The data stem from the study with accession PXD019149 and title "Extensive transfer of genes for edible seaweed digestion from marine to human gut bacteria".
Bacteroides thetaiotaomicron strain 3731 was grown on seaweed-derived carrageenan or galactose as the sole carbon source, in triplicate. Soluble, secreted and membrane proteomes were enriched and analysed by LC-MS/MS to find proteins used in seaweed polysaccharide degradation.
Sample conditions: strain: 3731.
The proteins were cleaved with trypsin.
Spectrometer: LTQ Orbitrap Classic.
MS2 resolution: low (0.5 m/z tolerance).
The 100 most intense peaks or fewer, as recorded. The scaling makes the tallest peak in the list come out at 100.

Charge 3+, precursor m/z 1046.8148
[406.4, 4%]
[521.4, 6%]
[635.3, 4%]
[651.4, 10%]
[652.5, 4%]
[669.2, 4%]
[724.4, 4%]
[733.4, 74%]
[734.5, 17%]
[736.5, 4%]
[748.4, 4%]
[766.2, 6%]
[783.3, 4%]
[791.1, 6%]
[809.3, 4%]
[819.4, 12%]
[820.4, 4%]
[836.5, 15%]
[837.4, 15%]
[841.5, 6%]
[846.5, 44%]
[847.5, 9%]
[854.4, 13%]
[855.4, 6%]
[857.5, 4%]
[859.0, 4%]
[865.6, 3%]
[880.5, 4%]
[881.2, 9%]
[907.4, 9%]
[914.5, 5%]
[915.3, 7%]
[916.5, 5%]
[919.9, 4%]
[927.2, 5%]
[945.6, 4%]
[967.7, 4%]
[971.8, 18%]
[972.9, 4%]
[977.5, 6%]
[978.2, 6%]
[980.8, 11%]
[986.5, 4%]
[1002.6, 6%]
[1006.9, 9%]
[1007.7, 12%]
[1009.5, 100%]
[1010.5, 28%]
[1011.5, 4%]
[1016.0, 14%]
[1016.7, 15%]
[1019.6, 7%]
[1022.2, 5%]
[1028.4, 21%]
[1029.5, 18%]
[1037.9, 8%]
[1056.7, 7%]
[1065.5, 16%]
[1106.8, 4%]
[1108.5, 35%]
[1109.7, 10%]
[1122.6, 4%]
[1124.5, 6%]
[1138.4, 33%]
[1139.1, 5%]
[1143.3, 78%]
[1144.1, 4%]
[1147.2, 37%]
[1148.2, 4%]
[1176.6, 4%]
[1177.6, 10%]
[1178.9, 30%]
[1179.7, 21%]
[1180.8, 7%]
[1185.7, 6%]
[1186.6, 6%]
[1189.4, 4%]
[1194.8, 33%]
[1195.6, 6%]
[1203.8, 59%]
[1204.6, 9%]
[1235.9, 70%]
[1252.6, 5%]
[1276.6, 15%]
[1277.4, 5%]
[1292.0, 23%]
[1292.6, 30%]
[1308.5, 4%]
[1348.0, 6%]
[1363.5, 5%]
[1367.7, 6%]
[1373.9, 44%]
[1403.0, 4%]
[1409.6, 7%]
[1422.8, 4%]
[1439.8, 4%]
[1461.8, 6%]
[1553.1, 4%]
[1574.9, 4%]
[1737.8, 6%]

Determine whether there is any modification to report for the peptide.
Nope.

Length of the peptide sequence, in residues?
Number of residues: 29.

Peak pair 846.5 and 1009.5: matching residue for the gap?
The peaks are 163.0 apart, matching tyrosine (Y) with residue mass 163.1.

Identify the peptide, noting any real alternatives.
{"YGTAYINAPAYSDEKDAEAVYIPDDAGMK": 0.99}

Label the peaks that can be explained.
406.4 is y4, 733.4 is y7, 846.5 is y8, 1009.5 is y9, 1108.5 is y10, 977.5 is y18 2+, 1143.3 is y21 2+, 1178.9 is y22 2+, 1235.9 is y23 2+, 1292.0 is y24 2+, 1373.9 is y25 2+, 783.3 is b7, 854.4 is b8, 1185.7 is b11, 880.5 is b16 2+, 980.8 is b18 2+, 1016.0 is b19 2+, 1065.5 is b20 2+, 1147.2 is b21 2+, 1203.8 is b22 2+, 651.4 is b6-H2O, 836.5 is b8-H2O, 837.4 is b8-NH3, 971.8 is b18-H2O 2+, 1194.8 is b22-H2O 2+, 907.4 is b17-H2O 2+ or b17-NH3 2+, 652.5 is b6-H2O 13C, 734.5 is y7 13C, 847.5 is y8 13C, 855.4 is b8 13C, 1010.5 is y9 13C, 1109.7 is y10 13C

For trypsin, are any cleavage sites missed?
Yes; the enzyme missed 1, after K15.

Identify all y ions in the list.
y4, y7, y8, y9, y10, y18, y21, y22, y23, y24 and y25.

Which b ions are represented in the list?
b7, b8, b11, b16, b18, b19, b20, b21 and b22.

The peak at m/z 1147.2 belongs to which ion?
The peak at m/z 1147.2 is the ion b21 2+, which here means the first 21 residues (YGTAYINAPAYSDEKDAEAVY), charge 2+.